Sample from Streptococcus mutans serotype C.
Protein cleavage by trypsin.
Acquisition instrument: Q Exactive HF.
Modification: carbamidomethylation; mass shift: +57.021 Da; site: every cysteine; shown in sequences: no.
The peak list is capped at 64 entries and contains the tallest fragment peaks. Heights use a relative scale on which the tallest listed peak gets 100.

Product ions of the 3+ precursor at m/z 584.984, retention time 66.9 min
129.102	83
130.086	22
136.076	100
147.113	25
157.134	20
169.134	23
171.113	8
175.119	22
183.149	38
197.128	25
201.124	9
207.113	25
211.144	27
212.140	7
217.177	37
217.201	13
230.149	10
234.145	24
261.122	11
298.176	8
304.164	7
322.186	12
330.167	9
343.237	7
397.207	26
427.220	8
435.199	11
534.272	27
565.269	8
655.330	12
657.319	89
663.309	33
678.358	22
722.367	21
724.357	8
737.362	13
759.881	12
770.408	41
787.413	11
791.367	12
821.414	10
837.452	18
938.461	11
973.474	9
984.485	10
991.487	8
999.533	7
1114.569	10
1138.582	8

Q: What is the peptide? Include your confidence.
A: VPLSEIDTKLPYYSK
Assignment confidence: 99%
Could also be: none in contention

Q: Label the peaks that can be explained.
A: 147.113 is y1, 234.145 is y2, 397.207 is y3, 657.319 is y5, 770.408 is y6, 999.533 is y8, 1114.569 is y9, 722.367 is y12^2, 197.128 is b2, 129.102 is y1-H2O, 130.086 is y1-NH3, 169.134 is a2, 183.149 is PL-CO internal, 201.124 is LS internal, 211.144 is PL internal, 212.140 is TK-H2O internal, 230.149 is TK internal, 261.122 is PY internal, 298.176 is PLS internal, 330.167 is LSE internal, 427.220 is PLSE internal, 655.330 is PLSEID internal, 136.076 is Y immonium

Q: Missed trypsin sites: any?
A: 1; cleavage was missed after K9.

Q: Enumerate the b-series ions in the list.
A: b2.

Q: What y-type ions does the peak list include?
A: y1, y2, y3, y5, y6, y8, y9 and y12.